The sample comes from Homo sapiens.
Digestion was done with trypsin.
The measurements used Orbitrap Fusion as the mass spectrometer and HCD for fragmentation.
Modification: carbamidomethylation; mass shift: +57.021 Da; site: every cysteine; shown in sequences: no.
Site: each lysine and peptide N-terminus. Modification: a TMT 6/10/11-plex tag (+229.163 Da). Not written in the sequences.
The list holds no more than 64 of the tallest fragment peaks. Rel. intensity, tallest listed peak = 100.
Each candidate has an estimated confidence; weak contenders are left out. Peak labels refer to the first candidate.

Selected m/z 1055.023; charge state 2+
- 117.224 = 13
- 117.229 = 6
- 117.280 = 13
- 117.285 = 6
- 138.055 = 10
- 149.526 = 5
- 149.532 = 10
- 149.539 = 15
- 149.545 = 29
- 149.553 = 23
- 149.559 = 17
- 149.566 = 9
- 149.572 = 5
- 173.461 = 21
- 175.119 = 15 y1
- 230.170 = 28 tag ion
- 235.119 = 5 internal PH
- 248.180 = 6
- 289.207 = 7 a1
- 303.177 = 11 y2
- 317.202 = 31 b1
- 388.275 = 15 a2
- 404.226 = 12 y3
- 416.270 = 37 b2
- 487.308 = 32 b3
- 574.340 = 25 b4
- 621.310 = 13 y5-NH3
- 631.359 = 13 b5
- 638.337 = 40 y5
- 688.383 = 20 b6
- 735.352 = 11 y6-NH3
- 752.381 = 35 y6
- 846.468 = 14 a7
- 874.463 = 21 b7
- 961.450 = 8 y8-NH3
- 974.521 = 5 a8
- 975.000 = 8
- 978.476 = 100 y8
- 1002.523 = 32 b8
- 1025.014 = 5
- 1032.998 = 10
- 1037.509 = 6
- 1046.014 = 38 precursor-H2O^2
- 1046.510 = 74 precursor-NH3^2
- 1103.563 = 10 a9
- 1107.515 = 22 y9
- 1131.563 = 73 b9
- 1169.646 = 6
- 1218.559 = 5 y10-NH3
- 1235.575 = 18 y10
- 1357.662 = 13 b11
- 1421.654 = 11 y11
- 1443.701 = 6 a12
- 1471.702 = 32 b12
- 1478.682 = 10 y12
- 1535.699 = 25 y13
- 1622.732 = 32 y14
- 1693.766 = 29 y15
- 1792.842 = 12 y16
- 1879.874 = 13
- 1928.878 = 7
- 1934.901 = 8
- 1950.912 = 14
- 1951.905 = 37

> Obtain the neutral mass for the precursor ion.
Subtract 1.00728 from the m/z and multiply the result by 2: 2108.031 Da.

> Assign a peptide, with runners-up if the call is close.
  SVASGGWQEPENPHTQR (prob. 99%)

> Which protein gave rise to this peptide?
Dynactin subunit 4 (DCTN4, Q9UJW0), residues 127 to 143.

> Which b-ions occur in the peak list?
b1, b2, b3, b4, b5, b6, b7, b8, b9, b11 and b12.

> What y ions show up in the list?
y1, y2, y3, y5, y6, y8, y9, y10, y11, y12, y13, y14, y15 and y16.

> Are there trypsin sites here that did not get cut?
No missed cleavages.